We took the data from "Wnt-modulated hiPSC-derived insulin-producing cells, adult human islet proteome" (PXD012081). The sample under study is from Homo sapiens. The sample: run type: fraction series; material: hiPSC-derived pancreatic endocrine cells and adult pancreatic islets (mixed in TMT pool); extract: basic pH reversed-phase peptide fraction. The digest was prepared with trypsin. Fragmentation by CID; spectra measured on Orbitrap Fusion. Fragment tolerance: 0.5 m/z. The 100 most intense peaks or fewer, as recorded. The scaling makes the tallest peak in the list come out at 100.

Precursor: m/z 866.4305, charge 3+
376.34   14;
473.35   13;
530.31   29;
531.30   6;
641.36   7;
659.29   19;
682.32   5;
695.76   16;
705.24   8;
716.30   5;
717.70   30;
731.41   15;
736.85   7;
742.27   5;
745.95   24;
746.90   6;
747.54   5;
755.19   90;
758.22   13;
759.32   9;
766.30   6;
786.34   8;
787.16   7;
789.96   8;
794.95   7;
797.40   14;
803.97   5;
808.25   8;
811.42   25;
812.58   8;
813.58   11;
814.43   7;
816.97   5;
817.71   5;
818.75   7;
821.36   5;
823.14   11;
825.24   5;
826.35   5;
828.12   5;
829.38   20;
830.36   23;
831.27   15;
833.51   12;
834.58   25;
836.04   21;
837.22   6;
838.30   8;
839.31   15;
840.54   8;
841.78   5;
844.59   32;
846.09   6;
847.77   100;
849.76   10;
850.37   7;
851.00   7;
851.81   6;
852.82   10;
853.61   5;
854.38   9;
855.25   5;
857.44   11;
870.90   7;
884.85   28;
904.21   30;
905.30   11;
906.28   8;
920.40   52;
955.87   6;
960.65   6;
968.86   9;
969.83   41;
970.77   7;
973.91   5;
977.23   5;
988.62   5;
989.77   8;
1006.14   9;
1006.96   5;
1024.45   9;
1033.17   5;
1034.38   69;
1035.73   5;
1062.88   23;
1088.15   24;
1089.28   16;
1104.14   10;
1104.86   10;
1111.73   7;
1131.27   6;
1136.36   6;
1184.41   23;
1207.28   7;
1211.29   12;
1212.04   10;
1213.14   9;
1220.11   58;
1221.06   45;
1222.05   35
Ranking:
- (tmt)-C(cam)C(cam)AAD(-h2o)DK(tmt)EAC(cam)FAVEGPK(tmt) 55%
- (tmt)-C(cam)C(cam)AADD(-h2o)K(tmt)EAC(cam)FAVEGPK(tmt) 30%
Same sequence; the site is what is uncertain.
From protein: Albumin (ALB, P02769); Protein positions: 581-597
Peak assignments under the best match: 376.34: y1; 473.35: y2; 530.31: y3; 531.30: y3+i; 659.29: y4; 695.76: b8^2; 731.41: b9^2; 758.22: y5; 811.42: b10^2 or y6-18; 829.38: y6; 847.77: y11^2; 884.85: b11^2; 904.21: b6; 905.30: b6+i; 920.40: b12^2; 969.83: b13^2; 1024.45: y15^2; 1034.38: b14^2; 1062.88: b15^2; 1104.86: y16^2